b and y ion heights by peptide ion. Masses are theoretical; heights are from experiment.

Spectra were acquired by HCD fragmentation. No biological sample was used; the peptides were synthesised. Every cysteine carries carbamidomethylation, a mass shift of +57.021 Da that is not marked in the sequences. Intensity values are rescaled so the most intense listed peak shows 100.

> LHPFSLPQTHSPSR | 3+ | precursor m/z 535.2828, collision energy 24
175.12 1 y1
251.15 42 b2
342.67 1 y6²⁺
359.20 1 y3
446.24 2 y4
455.23 2 y8²⁺
511.28 1 b9²⁺
511.77 1 y9²⁺
555.29 3 y10²⁺
583.29 1 y5
628.82 2 y11²⁺
677.35 100 y12²⁺
684.34 1 y6
695.39 1 b6
909.45 7 y8
1109.57 1 y10

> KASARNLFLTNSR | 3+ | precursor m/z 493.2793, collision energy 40
175.12 26 y1
200.14 3 b2
257.66 1 b5²⁺
262.15 5 y2
287.17 1 b3
314.68 1 b6²⁺
371.22 2 b7²⁺
376.19 9 y3
444.76 1 b8²⁺
477.24 29 y4
514.31 3 b5
560.81 1 y9²⁺
590.33 28 y5
596.33 6 y10²⁺
628.35 2 b6
639.85 50 y11²⁺
675.37 100 y12²⁺
737.39 19 y6
741.44 2 b7
850.48 6 y7
888.51 1 b8
964.52 8 y8

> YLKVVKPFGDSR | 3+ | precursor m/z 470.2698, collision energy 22
175.12 1 y1
262.15 53 y2
277.15 22 b2
339.66 57 y6²⁺
366.24 6 b6²⁺
377.18 1 y3
403.71 10 y7²⁺
405.25 5 b3
414.77 6 b7²⁺
434.20 8 y4
453.25 12 y8²⁺
488.30 3 b8²⁺
502.78 41 y9²⁺
504.32 11 b4
566.83 100 y10²⁺
574.33 36 b10²⁺
581.27 7 y5
603.39 10 b5
623.37 11 y11²⁺
678.32 18 y6
731.48 4 b6
806.42 2 y7
905.48 1 y8
1004.55 1 y9

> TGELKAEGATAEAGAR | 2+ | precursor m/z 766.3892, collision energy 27
159.08 7 b2
175.12 3 y1
288.12 41 b3
303.18 3 y3
374.21 13 y4
401.20 25 b4
503.26 4 y5
529.30 11 b5
566.29 30 y12²⁺
574.29 7 y6
600.34 25 b6
622.83 35 y13²⁺
675.34 13 y7
687.35 7 y14²⁺
715.87 7 y15²⁺
729.38 24 b7
746.38 9 y8
786.40 4 b8
803.40 50 y9
857.44 4 b9
932.44 50 y10
958.48 4 b10
1003.48 100 y11
1029.52 2 b11
1131.58 28 y12
1158.56 6 b12
1229.60 2 b13
1244.66 2 y13
1357.66 2 b15
1373.70 1 y14

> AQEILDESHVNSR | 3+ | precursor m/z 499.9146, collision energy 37
175.12 19 y1
200.10 98 b2
238.13 1 y4²⁺
262.15 18 y2
306.66 47 y5²⁺
329.15 27 b3
350.18 42 y6²⁺
376.19 73 y3
414.70 25 y7²⁺
442.23 1 b4
472.22 76 y8²⁺
475.26 100 y4
528.76 73 y9²⁺
585.30 12 y10²⁺
612.32 61 y5
649.82 4 y11²⁺
670.34 1 b6
699.35 80 y6
828.40 58 y7
943.42 91 y8
1056.51 49 y9
1169.59 1 y10

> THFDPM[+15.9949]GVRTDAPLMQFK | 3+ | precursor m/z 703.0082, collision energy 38
147.11 24 y1
239.11 100 b2
294.18 31 y2
386.18 15 b3
422.24 6 y3
501.21 14 b4
553.28 2 y4
637.29 2 b11²⁺
672.80 3 b12²⁺
763.42 6 y6
803.91 9 y14²⁺
834.45 2 y7

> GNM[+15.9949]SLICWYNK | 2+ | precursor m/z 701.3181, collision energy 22
147.11 13 y1
172.07 8 b2
261.16 30 y2
319.11 27 b3
406.14 10 b4
424.22 30 y3
498.75 1 y7²⁺
519.22 26 b5
610.30 29 y4
615.79 50 y9²⁺
632.31 26 b6
672.81 6 y10²⁺
770.33 100 y5
792.34 8 b7
883.41 85 y6
978.42 6 b8
996.50 22 y7
1083.53 45 y8
1141.48 6 b9
1230.56 5 y9
1255.52 4 b10

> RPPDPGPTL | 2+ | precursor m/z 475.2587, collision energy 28
132.10 15 y1
233.15 2 y2
254.16 4 b2
282.15 1 b5²⁺
310.66 4 b6²⁺
330.20 14 y3
351.21 1 b3
359.19 21 b7²⁺
409.71 19 b8²⁺
466.24 100 b4
484.28 17 y5
563.29 5 b5
599.30 1 y6
620.32 70 b6
696.36 1 y7
717.37 1 b7
793.41 1 y8
818.42 19 b8

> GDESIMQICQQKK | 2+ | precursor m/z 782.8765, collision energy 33
147.11 20 y1
173.06 34 b2
275.21 16 y2
302.10 23 b3
389.13 37 b4
403.27 12 y3
502.21 14 b5
531.32 15 y4
532.27 15 y8²⁺
632.33 13 y10²⁺
633.25 4 b6
691.36 56 y5
696.85 7 y11²⁺
754.37 3 y12²⁺
804.44 59 y6
932.50 45 y7
1063.54 100 y8
1176.62 17 y9
1263.65 4 y10

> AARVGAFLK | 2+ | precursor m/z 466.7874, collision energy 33
143.08 2 b2
147.11 49 y1
260.20 16 y2
263.66 1 b6²⁺
268.17 1 y5²⁺
299.18 5 b3
337.19 3 b7²⁺
393.73 1 b8²⁺
395.75 1 y7²⁺
398.25 1 b4
407.27 2 y3
431.27 1 y8²⁺
455.27 3 b5
478.30 1 y4
526.31 38 b6
535.32 3 y5
634.39 3 y6
673.38 100 b7
786.46 29 b8
790.49 1 y7
861.53 1 y8

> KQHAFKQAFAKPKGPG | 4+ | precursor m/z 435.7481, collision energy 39
132.08 1 b3³⁺
173.09 48 y2
197.61 4 b3²⁺
228.13 16 y5²⁺
230.11 44 y3
233.13 5 b4²⁺
257.16 10 b2
292.18 2 y6²⁺
306.67 4 b5²⁺
358.21 33 y4
370.71 5 b6²⁺
394.22 14 b3
401.23 2 y8²⁺
434.74 3 b7²⁺
436.75 2 y9²⁺
455.26 100 y5
465.26 8 b4
470.26 5 b8²⁺
495.28 1 y14³⁺
500.78 1 y10²⁺
564.83 3 y11²⁺
583.36 15 y6
612.33 11 b5
654.39 10 y7
740.42 2 b6
801.46 5 y8
872.50 4 y9
939.52 1 b8
1000.56 1 y10